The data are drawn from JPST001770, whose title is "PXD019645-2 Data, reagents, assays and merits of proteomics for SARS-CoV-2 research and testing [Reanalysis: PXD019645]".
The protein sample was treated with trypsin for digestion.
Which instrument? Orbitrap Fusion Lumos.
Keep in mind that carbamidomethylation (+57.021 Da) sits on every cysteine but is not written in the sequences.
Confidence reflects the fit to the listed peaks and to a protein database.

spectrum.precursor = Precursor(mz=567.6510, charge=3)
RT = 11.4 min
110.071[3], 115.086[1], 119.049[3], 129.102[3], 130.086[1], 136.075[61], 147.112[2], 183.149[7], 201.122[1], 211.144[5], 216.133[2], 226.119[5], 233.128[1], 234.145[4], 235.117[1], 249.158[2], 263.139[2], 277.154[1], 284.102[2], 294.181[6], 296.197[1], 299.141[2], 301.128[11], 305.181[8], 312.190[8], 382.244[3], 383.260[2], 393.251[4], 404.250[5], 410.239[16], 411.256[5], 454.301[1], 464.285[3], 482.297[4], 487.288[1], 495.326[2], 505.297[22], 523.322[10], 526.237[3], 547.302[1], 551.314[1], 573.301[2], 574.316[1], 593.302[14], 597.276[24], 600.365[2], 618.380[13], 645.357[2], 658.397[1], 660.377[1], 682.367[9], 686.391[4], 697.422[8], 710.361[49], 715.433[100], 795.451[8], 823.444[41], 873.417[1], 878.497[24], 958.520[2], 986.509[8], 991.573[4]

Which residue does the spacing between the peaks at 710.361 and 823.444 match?
The peaks are 113.083 apart, matching leucine or isoleucine (L/I) with residue mass 113.084.

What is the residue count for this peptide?
15 residues long.

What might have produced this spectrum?
YHPQALIYPLTVASK
Conf.: 99%
Could also be: none

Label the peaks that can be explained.
715.43,y7
136.08,imm. Y
710.36,b6
823.44,b7
597.28,b5
878.50,y8
505.30,y5
410.24,internal PQAL
618.38,y6
301.13,b2
523.32,internal PQALI
682.37,a6
986.51,b8
697.42,y7-H2O
305.18,y3
312.19,internal PLT
795.45,a7
183.15,internal PL-CO
294.18,internal PLT-H2O
404.25,y4
211.14,internal PL
411.26,internal PLTV
226.12,internal PQ
234.15,y2
482.30,internal PLTVA
991.57,y9
110.07,imm. H
526.24,b4
129.10,y1-H2O
147.11,y1
249.16,internal IY-CO
600.37,y6-H2O
299.14,b5^2
216.13,y2-H2O
487.29,y5-H2O
201.12,internal TV
277.15,internal IY
235.12,internal HP
130.09,y1-NH3

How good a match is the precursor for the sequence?
Against the calculated m/z of 567.6505, the error is +0.8 ppm.

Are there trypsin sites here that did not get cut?
Missed sites: 0.